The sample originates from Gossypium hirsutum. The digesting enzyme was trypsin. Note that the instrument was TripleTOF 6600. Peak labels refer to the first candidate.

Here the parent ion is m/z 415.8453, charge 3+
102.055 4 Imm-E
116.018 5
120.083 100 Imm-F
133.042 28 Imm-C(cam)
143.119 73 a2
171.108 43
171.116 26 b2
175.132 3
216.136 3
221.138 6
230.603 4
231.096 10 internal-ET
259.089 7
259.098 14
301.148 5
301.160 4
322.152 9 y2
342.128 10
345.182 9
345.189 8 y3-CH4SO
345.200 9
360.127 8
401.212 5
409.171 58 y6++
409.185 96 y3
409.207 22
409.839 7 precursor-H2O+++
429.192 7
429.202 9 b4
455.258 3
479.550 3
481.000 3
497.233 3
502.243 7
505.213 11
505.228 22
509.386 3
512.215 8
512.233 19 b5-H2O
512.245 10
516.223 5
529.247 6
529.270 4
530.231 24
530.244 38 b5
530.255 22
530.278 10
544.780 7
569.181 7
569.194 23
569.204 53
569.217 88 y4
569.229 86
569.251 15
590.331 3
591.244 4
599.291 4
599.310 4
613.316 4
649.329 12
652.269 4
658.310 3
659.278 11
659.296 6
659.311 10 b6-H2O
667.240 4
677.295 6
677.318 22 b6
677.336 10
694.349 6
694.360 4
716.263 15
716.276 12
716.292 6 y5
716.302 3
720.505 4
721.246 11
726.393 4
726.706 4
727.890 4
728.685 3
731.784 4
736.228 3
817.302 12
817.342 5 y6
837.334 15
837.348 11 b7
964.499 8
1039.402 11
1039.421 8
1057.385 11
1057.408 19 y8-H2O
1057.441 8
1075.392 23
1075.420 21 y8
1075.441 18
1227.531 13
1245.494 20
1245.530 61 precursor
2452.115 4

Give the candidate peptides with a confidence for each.
GLEETFC[+57.0215]SM[+15.9949]R
Probability: 99%

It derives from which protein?
Legumin A (LEGA, P09802), residues 325 to 334 (not unique: other genes encoding it, 4).

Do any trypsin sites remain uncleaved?
No, none.

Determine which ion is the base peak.
m/z 120.083 is assigned as Imm-F, that is, the immonium ion of phenylalanine.